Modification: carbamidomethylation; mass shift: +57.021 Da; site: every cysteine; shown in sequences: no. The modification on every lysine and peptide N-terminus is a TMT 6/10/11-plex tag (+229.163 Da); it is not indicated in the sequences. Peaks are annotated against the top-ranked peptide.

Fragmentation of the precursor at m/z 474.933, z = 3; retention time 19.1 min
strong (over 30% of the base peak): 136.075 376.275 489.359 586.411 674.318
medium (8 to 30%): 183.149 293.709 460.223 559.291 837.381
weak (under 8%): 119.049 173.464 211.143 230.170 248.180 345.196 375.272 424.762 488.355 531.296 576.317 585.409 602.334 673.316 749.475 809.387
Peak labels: 376.275 y1+; 489.359 y2+; 586.411 y3+; 293.709 y3++; 749.475 y4+; 345.196 b1+; 460.223 b2+; 559.291 b3+; 674.318 b4+; 837.381 b5+; 531.296 a3+; 809.387 a5+; 183.149 internal-PI-CO; 211.143 internal-PI; 136.075 imm(Y); 230.170 intact tag
Ranked matches:
* DDVDYPIK | 99%
Mods: only the fixed ones
Elemental formula: C59[13C]8H105N11[15N]2O20
Cleavages seen: 7 of 7
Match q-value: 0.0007
From protein: Pyruvate kinase (CTHT_0017880, G0S2N6)
Protein positions: 110-117
Species: Chaetomium thermophilum
Observed mass: 1421.777 Da
Stretches of unproven order: none

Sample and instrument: Sample organism: Thermochaetoides thermophila. Sample details: strain: CGMCC 3.17990; material: mycelium; medium: CCM medium; time: 3 days growth; temperature: 30, 50 and 55 °C mixed in one TMT set; fraction: 5. The digest was prepared with trypsin. Instrument = Q Exactive Plus; fragmentation = HCD.